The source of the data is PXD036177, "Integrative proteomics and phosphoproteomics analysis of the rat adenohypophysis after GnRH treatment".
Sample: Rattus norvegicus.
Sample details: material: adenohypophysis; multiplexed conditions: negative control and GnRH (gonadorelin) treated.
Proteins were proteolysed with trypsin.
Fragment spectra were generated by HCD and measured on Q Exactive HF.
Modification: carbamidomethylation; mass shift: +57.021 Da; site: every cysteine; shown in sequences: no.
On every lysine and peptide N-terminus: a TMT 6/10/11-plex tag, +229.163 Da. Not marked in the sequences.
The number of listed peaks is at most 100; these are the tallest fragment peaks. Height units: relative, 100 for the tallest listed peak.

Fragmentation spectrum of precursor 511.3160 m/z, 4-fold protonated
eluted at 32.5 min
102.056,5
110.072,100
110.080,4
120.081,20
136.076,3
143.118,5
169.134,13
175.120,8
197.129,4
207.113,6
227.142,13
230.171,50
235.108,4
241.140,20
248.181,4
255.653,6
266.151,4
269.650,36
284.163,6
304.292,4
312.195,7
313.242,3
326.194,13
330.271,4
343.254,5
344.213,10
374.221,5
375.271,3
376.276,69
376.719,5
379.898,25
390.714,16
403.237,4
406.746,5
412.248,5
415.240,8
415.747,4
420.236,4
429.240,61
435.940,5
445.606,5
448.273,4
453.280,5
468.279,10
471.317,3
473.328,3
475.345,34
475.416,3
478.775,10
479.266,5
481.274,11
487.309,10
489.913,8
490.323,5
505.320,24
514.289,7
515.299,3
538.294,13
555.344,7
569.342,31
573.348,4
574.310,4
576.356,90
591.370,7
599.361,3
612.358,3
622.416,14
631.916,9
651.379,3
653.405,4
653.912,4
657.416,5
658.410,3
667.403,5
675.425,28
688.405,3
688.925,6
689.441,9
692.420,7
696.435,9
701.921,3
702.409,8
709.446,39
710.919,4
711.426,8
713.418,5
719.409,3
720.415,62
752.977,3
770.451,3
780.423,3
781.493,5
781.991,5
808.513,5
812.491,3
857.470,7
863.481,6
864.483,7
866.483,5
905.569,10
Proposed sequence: NHGLEKPVSFVK
Posterior probability: 99%
PTMs: only the fixed ones
Precursor mass error: +2.7 ppm
Share of listed intensity explained: 54%
Cleavages seen: 11 of 11
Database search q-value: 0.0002
Residues whose order the peaks leave open: none
Interpreted peaks: 376.276 (y1), 475.345 (y2), 622.416 (y3), 709.446 (y4), 808.513 (y5), 905.569 (y6), 631.916 (y7²⁺), 696.435 (y8²⁺), 752.977 (y9²⁺), 781.493 (y10²⁺), 344.213 (b1), 481.274 (b2), 241.140 (b2²⁺), 538.294 (b3), 269.650 (b3²⁺), 651.379 (b4), 326.194 (b4²⁺), 780.423 (b5), 390.714 (b5²⁺), 569.342 (b6²⁺), 379.898 (b6³⁺), 412.248 (b7³⁺), 667.403 (b8²⁺), 710.919 (b9²⁺), 692.420 (y4-NH3), 702.409 (b9-NH3²⁺), 169.134 (internal-PV-CO), 197.129 (internal-PV), 207.113 (internal-SF-CO), 235.108 (internal-SF), 266.151 (internal-PVS-H2O), 284.163 (internal-PVS), 487.309 (internal-EK), 657.416 (internal-GLEK), 102.056 (Imm-E), 110.072 (Imm-H), 120.081 (Imm-F), 230.171 (intact tag), 781.991 (y10²⁺ iso1)